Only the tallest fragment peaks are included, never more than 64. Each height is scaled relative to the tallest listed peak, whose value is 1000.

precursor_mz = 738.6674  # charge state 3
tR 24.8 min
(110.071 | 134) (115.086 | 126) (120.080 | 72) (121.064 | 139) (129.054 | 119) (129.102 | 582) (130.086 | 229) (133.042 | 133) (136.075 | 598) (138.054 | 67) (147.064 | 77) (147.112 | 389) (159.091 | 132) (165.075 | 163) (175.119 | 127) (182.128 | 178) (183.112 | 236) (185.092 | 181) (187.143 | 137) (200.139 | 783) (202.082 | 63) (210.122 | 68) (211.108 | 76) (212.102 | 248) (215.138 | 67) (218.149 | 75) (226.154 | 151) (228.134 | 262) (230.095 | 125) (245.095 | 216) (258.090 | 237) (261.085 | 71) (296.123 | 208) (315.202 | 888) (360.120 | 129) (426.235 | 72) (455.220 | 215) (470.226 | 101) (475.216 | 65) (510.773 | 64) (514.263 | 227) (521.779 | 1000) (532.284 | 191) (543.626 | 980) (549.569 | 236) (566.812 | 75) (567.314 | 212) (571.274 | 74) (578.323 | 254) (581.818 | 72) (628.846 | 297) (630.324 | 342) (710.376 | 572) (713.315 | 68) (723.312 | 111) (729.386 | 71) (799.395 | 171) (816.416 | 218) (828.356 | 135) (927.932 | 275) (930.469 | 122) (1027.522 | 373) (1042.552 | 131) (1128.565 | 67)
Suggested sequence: DPM(ox)PC(cam)PKEDTPNSVWEPAK (very strong)
Mods: oxidation on M3 and carbamidomethylation on C5
Molecular formula: C95H144N24O33S2
Calculated monoisotopic mass: 2212.9769 Da
Precursor mass error: +1.6 ppm
Intensity explained: 41%
Species: Homo sapiens
Observed mass: 2212.980 Da
Residues whose order the peaks leave open: D1-M3, P4-C5, P6-D9, W15-E16
Identified fragments: 147.112 y1 +K; 218.149 y2 +A; 315.202 y3 +P; 630.324 y5 +WE; 729.386 y6 +V; 816.416 y7 +S; 930.469 y8 +N; 1027.522 y9 +P; 514.263 y9++; 1128.565 y10 +T; 799.395 y14++; 927.932 y16++ +PC(cam); 360.120 b3 +DPM(ox); 129.102 y1-H2O; 130.086 y1-NH3; 200.139 y2-H2O; 426.235 y4-H2O; 296.123 b3-CH4SO; 185.092 a2; 470.226 int(PKED); 571.274 int(PKEDT); 133.042 imm C(cam); 159.091 imm W

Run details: The specimen is from Homo sapiens. The sample: material: urine; clinical group: healthy; extract: protein fraction (ultrafiltration retentate, digested); fraction: fraction 6; method: LC-MS/MS, Q Exactive. Which fragmentation method? HCD.